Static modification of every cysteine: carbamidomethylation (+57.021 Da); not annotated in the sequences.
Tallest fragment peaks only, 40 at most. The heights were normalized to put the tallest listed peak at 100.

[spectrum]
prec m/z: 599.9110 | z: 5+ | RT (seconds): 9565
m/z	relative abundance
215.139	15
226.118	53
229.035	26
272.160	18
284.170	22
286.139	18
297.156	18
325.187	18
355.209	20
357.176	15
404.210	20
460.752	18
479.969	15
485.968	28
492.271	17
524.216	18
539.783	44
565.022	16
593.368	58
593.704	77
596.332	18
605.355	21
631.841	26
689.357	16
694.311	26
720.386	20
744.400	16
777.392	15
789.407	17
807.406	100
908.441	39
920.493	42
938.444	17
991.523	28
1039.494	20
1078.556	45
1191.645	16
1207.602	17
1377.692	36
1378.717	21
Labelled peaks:
284.170: y2
355.209: y3
492.271: y4
605.355: y5
720.386: y6
807.406: y7
404.210: y7++
920.493: y8
460.752: y8++
991.523: y9
1078.556: y10
539.783: y10++
1191.645: y11
596.332: y11++
744.400: y14++
286.139: b3
357.176: b4
631.841: b13++
1377.692: b14
689.357: b14++
789.407: y7-H2O
215.139: internal LT
226.118: internal PQ
272.160: internal ALS
297.156: internal PQA
Sequences that fit:
1) VADALTLAVGHVDDMPQALSALSDLHAHK (very strong)
Modified residues: none | Precursor error: -1.6 ppm | Matched intensity: 62% | Bonds covered: 15 of 28 | Observed mass: 2994.519 Da

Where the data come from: The study's record names Macaca mulatta and Rattus norvegicus. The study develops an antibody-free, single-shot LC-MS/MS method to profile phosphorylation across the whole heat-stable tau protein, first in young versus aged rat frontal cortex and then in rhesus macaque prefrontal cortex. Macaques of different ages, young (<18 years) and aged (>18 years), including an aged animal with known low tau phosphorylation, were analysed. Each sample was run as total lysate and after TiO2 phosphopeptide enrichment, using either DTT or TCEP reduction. Sample details: material: dorsolateral prefrontal cortex; time: 15.5 years of age; age group: young; extract: heat-stable fraction, total lysate (unenriched). Peptides were produced with trypsin as the protease. Acquired on Q Exactive.